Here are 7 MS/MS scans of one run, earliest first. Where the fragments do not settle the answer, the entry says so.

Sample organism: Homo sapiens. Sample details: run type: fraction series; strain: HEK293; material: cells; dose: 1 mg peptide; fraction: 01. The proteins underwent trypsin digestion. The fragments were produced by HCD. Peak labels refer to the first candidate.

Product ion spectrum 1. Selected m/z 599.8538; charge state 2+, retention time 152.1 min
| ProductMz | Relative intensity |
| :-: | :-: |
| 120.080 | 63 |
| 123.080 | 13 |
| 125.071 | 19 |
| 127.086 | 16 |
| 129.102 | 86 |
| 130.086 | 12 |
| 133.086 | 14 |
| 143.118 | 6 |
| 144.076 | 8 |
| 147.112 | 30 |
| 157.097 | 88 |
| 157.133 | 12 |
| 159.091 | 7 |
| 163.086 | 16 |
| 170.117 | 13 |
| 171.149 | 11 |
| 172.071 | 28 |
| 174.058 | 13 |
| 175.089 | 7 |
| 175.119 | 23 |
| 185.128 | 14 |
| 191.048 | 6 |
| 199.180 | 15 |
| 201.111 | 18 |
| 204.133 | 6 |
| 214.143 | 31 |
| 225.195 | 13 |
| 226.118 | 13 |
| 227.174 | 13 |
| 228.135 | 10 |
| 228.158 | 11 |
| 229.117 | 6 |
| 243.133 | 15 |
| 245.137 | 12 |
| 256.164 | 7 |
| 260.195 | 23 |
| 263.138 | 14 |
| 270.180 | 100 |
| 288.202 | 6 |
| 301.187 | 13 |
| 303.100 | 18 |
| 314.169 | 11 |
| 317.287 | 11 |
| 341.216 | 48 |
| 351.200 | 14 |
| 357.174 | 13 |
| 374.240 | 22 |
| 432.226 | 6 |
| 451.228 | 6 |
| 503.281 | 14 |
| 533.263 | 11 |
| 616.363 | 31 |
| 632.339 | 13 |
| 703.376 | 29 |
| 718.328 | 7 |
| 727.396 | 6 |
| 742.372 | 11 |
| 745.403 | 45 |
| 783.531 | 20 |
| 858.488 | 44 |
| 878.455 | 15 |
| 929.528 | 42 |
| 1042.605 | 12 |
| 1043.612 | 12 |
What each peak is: y1 +K = 147.112; y2 +L = 260.195; y3 +N = 374.240; y4 +E = 503.281; y5 +L = 616.363; y6 +E = 745.403; y7 +I = 858.488; y8 +A = 929.528; y9 +L = 1042.605; b1 +[Carbamyl]-I = 157.097; b2 +L = 270.180; b3 +A = 341.216; y1-NH3 = 130.086; y6-H2O = 727.396; a1 = 129.102; internal-LA-CO = 157.133; internal-LA = 185.128; internal-NL = 228.135; internal-IE = 243.133; internal-AIE = 314.169; internal-LEN = 357.174; y9 isotope = 1043.612
Hits: {"[Carbamyl]-ILAIELENLK": "99%"}
Modifications: carbamylation on the N-terminus
Precursor mass error: -3.2 ppm
Cleavages seen: 9 of 9

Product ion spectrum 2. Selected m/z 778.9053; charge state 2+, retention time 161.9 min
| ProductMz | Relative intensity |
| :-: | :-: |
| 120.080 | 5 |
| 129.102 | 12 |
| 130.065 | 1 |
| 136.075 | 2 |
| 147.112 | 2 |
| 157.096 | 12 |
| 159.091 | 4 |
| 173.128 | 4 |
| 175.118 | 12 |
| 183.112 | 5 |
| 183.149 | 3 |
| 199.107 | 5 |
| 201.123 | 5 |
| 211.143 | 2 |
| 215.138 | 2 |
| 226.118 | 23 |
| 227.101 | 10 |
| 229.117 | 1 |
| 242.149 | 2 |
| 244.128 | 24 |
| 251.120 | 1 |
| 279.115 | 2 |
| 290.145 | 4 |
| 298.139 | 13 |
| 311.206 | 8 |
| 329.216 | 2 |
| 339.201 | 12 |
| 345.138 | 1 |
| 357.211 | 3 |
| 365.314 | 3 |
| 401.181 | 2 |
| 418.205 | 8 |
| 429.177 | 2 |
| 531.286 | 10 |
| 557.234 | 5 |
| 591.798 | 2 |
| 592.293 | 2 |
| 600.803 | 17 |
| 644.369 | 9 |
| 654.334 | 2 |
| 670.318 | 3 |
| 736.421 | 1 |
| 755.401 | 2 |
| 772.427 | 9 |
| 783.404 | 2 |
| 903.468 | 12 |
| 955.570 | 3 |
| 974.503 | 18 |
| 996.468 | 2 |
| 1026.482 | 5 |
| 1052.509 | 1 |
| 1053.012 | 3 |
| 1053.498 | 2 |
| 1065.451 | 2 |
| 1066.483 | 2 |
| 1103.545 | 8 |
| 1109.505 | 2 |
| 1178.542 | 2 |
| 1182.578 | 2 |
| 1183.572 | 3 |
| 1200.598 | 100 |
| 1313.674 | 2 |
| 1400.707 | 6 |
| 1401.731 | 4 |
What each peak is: y1 +R = 175.118; y2 +D = 290.145; y3 +Q = 418.205; y4 +L = 531.286; y5 +L = 644.369; y6 +Q = 772.427; y7 +M = 903.468; y8 +A = 974.503; y9 +E = 1103.545; y10 +P = 1200.598; y10++ = 600.803; y11 +L = 1313.674; y12 +S = 1400.707; b1 +[Carbamyl]-I = 157.096; b2 +S = 244.128; b3 +L = 357.211; y6-NH3 = 755.401; y10-H2O = 1182.578; y10-NH3 = 1183.572; y10-H2O++ = 591.798; y10-NH3++ = 592.293; b2-H2O = 226.118; b3-H2O = 339.201; a1 = 129.102; a3 = 329.216; internal-SL-CO = 173.128; internal-SL-H2O = 183.112; internal-LP-CO = 183.149; internal-PE-CO = 199.107; internal-SL = 201.123; internal-LP = 211.143; internal-PE = 227.101; internal-QL = 242.149; internal-PEA = 298.139; internal-PEAM = 429.177; internal-PEAMQ = 557.234; internal-PEAMQL = 670.318
Hits: {"[Carbamyl]-ISLPEAMQLLQDR": "99%"}
Modifications: carbamylation on the N-terminus
Precursor mass error: -4.4 ppm
Cleavages seen: 12 of 12

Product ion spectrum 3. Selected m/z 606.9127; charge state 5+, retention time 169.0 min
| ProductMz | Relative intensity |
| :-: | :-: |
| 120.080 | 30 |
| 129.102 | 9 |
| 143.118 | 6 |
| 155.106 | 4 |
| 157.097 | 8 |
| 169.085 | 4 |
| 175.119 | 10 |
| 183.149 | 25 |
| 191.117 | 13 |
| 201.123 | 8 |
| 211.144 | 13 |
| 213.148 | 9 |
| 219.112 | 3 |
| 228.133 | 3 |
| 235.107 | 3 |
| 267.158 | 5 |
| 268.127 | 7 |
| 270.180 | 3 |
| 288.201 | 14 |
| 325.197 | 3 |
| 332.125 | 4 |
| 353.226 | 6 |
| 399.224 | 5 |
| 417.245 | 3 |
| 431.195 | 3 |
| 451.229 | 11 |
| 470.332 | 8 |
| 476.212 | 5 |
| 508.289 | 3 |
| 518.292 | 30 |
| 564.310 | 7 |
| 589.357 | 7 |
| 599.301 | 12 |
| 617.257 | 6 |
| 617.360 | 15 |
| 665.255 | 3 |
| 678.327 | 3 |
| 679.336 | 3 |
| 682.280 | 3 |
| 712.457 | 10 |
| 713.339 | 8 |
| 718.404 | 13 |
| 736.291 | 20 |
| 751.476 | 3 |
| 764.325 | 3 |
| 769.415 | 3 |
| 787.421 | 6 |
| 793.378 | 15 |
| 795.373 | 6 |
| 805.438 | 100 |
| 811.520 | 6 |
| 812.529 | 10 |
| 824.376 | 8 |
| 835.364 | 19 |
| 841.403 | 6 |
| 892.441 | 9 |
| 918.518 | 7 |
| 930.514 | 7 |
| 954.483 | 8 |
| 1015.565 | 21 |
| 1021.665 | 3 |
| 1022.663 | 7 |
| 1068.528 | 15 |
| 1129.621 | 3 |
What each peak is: y1 +R = 175.119; y2 +L = 288.201; y3 +E = 417.245; y4 +T = 518.292; y5 +V = 617.360; y6 +T = 718.404; y7 +S = 805.438; y8 +I = 918.518; y9 +P = 1015.565; y9++ = 508.289; y10 +N = 1129.621; b2 +AF = 219.112; b5 +ADA = 476.212; b7 +ME = 736.291; b8 +V = 835.364; y7-H2O = 787.421; a2 = 191.117; internal-IP-CO = 183.149; internal-IS = 201.123; internal-IP = 211.144; internal-LN = 228.133; internal-AME = 332.125; internal-IPST = 399.224; internal-AMEV = 431.195; internal-PSTLAE = 599.301; imm. F = 120.080
Hits: {"AFADAMEVIPSTLAENAGLNPISTVTELR": "99%"}
Modifications: none
Precursor mass error: -3.6 ppm
Cleavages seen: 14 of 28

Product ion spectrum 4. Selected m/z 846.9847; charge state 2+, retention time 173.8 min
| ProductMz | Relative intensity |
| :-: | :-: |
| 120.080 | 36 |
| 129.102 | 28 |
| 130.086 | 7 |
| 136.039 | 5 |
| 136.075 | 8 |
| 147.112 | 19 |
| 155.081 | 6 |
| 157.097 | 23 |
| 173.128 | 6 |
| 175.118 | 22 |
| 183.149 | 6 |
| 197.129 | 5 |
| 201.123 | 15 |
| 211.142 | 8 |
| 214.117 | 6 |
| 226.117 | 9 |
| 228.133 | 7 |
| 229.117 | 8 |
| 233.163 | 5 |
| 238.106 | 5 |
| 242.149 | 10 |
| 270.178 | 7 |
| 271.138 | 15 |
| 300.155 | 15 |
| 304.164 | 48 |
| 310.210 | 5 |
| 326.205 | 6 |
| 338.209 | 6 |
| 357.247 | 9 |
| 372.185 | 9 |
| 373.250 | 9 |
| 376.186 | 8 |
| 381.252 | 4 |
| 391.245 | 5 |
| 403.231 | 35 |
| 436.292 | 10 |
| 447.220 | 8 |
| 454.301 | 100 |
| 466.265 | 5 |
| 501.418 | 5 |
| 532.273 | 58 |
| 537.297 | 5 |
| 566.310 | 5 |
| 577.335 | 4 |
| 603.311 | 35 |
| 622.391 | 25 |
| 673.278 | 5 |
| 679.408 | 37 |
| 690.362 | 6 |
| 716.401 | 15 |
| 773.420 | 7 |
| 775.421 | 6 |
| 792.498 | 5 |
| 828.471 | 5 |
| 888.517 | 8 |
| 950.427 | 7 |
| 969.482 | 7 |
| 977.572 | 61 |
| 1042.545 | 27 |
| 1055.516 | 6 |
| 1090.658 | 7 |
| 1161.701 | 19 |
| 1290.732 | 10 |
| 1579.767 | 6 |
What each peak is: y1 +K = 147.112; y3 +PL = 357.247; y4 +P = 454.301; y6 +PA = 622.391; y7 +G = 679.408; y8 +I = 792.498; y10 +GQ = 977.572; y11 +L = 1090.658; y12 +A = 1161.701; y13 +E = 1290.732; b1 +[Carbamyl]-L = 157.097; b2 +F = 304.164; b3 +V = 403.231; b4 +E = 532.273; b5 +A = 603.311; b6 +L = 716.401; b7 +G = 773.420; y1-NH3 = 130.086; y4-H2O = 436.292; a1 = 129.102; internal-GP = 155.081; internal-PL-CO = 183.149; internal-VE-CO = 201.123; internal-PL = 211.142; internal-GPA = 226.117; internal-VE = 229.117; internal-QI = 242.149; internal-VEA = 300.155; internal-FVE = 376.186; internal-FVEA = 447.220; imm. F = 120.080
Hits: {"[Carbamyl]-LFVEALGQIGPAPPLK": "99%"}
Modifications: carbamylation on the N-terminus
Precursor mass error: -3.7 ppm
Cleavages seen: 13 of 15

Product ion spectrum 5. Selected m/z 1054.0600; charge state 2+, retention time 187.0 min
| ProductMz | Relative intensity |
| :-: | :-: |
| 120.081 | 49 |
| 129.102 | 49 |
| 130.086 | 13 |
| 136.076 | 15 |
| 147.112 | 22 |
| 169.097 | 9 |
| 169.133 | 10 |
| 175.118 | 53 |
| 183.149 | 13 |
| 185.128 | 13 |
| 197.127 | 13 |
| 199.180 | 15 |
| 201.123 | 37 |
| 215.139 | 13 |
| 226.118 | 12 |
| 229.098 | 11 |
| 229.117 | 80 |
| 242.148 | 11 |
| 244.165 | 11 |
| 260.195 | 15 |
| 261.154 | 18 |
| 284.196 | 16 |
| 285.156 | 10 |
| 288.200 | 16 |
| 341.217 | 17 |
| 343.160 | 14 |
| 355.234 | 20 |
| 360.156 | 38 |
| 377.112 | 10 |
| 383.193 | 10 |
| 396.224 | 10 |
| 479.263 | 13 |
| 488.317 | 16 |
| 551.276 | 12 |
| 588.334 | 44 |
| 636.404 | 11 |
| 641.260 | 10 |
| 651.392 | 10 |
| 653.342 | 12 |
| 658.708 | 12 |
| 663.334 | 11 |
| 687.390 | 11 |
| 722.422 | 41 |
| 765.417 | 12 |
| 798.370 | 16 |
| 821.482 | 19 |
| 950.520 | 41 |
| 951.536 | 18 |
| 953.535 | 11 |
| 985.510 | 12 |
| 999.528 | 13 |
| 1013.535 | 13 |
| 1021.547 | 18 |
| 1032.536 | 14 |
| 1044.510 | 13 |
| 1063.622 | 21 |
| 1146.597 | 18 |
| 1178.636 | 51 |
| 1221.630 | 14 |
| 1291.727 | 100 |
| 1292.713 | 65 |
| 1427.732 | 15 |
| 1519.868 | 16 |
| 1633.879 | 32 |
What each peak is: y1 +R = 175.118; y2 +L = 288.200; y4 +SL = 488.317; y5 +Y = 651.392; y6 +A = 722.422; y7 +V = 821.482; y8 +E = 950.520; y9 +I = 1063.622; y10 +D = 1178.636; y11 +L = 1291.727; y14 +DNL = 1633.879; b2 +VE = 229.117; b3 +M = 360.156; b7-NH3 = 798.370; a2 = 201.123; internal-NLL = 341.217; internal-LDN = 343.160; imm. Y = 136.076
Hits: {"VEMLDNLLDIEVAYSLLR with an M+1 precursor": "90%"}
Modifications: none
Cleavages seen: 13 of 17

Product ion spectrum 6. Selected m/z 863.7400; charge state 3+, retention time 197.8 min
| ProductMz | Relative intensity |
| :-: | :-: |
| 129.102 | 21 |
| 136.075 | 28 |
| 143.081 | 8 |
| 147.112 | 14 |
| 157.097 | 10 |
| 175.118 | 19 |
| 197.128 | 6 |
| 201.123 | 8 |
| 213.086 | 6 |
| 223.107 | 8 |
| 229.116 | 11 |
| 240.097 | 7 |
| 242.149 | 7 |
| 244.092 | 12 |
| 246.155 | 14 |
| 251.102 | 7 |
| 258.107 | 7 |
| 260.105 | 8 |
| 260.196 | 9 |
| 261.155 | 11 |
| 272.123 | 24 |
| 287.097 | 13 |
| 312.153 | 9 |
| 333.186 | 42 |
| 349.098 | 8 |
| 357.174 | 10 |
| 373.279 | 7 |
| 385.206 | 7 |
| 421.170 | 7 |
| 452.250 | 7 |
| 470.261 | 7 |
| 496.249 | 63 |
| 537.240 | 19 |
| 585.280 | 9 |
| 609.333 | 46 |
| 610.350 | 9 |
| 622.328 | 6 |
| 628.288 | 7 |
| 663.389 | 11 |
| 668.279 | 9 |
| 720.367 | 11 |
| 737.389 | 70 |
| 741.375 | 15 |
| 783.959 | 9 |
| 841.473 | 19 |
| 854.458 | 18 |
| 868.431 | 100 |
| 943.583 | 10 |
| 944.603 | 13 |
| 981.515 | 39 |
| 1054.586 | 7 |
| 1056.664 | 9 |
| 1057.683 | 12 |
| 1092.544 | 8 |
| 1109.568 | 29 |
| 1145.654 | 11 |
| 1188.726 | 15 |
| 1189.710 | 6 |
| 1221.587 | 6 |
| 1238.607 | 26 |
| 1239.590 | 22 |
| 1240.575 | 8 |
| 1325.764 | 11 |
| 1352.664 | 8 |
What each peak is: y1 +R = 175.118; y2 +A = 246.155; y3 +S = 333.186; y4 +Y = 496.249; y5 +L = 609.333; y6 +Q = 737.389; y7 +M = 868.431; y8 +L = 981.515; y9 +Q = 1109.568; y10 +E = 1238.607; b2 +GV = 157.097; b3 +D = 272.123; b4 +L = 385.206; b6 +DQ = 628.288; b7 +L = 741.375; b8 +L = 854.458; y6-NH3 = 720.367; y9-NH3 = 1092.544; y10-NH3 = 1221.587; a2 = 129.102; internal-DL-CO = 201.123; internal-SY-CO = 223.107; internal-DL = 229.116; internal-EQ-H2O = 240.097; internal-QL = 242.149; internal-DQ = 244.092; internal-SY = 251.102; internal-EQ = 258.107; internal-MQ = 260.105; internal-LDQ = 357.174; internal-YEQ = 421.170; internal-LDQL = 470.261; imm. Y = 136.075
Hits: {"GVDLDQLLDMSYEQLMQLYSAR with an M+1 precursor": "70%", "GVDLDQLLDMSYEQ[Deamidated]LMQLYSAR": "20%"}

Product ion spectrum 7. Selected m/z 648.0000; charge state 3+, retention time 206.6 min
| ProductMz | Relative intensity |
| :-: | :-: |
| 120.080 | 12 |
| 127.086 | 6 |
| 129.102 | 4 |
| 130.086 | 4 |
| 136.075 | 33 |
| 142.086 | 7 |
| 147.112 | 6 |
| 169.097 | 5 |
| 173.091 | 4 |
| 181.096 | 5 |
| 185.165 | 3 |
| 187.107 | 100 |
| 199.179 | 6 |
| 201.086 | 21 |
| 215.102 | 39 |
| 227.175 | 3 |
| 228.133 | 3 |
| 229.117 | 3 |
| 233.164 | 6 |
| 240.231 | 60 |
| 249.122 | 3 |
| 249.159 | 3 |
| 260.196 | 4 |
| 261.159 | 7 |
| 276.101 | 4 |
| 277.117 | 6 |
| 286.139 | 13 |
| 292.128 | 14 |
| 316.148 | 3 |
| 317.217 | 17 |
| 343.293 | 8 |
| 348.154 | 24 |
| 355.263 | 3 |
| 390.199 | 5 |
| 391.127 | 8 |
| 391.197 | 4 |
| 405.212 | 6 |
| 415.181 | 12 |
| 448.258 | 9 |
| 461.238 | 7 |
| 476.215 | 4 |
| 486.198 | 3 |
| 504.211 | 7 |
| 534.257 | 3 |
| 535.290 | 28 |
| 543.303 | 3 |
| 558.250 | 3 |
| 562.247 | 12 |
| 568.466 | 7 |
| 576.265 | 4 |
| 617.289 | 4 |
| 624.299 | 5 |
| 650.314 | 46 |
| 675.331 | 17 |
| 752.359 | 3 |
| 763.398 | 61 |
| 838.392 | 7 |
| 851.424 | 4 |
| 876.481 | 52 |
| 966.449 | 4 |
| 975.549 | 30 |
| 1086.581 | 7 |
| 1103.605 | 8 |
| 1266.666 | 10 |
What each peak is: y1 +K = 147.112; y2 +L = 260.196; y3 +G = 317.217; y4 +M = 448.258; y5 +S = 535.290; y6 +D = 650.314; y7 +I = 763.398; y8 +L = 876.481; y9 +V = 975.549; y10 +Q = 1103.605; y11 +Y = 1266.666; b2 +DV = 215.102; b3 +A = 286.139; b4 +E = 415.181; b5 +F = 562.247; b6 +L = 675.331; b7 +Y = 838.392; b8 +Q = 966.449; y1-H2O = 129.102; y1-NH3 = 130.086; y10-NH3 = 1086.581; y10-H2O++ = 543.303; a2 = 187.107; a5 = 534.257; internal-AE-CO = 173.091; internal-LI-CO = 199.179; internal-AE = 201.086; internal-LI = 227.175; internal-QV = 228.133; internal-ID = 229.117; internal-FL-CO = 233.164; internal-EF-CO = 249.122; internal-FL = 261.159; internal-SMG = 276.101; internal-EF = 277.117; internal-YQ = 292.128; internal-IDS = 316.148; internal-AEF = 348.154; internal-EFL = 390.199; internal-DSMG = 391.127; internal-YQV = 391.197; internal-LYQ = 405.212; internal-AEFL = 461.238; imm. F = 120.080; imm. Y = 136.075
Hits: {"DVAEFLYQVLIDSMGLK with an M+1 precursor": "90%"}
Modifications: none
Cleavages seen: 15 of 16